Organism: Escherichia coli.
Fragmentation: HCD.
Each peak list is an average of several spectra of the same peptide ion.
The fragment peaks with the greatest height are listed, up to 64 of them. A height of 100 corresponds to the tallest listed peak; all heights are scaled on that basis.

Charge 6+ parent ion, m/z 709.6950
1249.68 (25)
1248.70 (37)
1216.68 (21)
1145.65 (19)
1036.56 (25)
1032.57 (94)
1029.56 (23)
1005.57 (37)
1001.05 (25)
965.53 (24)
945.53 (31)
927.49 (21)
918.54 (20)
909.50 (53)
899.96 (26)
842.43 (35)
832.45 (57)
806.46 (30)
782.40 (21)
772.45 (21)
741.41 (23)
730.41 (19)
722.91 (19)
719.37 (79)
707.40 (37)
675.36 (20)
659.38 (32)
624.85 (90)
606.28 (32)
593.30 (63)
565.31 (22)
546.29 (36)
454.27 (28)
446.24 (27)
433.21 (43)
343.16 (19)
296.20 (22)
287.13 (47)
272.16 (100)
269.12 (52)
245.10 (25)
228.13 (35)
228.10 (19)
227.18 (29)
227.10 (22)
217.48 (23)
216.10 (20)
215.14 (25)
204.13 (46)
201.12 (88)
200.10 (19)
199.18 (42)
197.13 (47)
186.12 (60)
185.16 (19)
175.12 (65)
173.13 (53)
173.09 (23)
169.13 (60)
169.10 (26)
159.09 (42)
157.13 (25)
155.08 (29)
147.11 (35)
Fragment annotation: 147.11 = y1+ +K, 204.13 = y2+ +G, 433.21 = y5+ +GGD, 546.29 = y6+ +L, 659.38 = y7+ +L, 772.45 = y8+ +L, 909.50 = y9+ +H, 965.53 = y19++, 1001.05 = y20++ +A, 1036.56 = y21++ +A, 269.12 = b5++, 186.12 = y2-H2O+, 1005.57 = y10-NH3+, 899.96 = y18-H2O++, 228.13 = int. LGG, 272.16 = int. GTL, 287.13 = int. ATN, 343.16 = int. LGGD, 159.09 = immonium W
Proposed sequence: EHNGVRWVNDSKATNVGSTEAALN(deam)GLHVDGTLHLLLGGDGK
Reliability: 85%
Lower-ranked matches: none
Modifications: deamidation on N24; Chemical formula: C182H290N56O62; Stretches of unproven order: E1-V5, R6-E20, L23-L32, G37-D39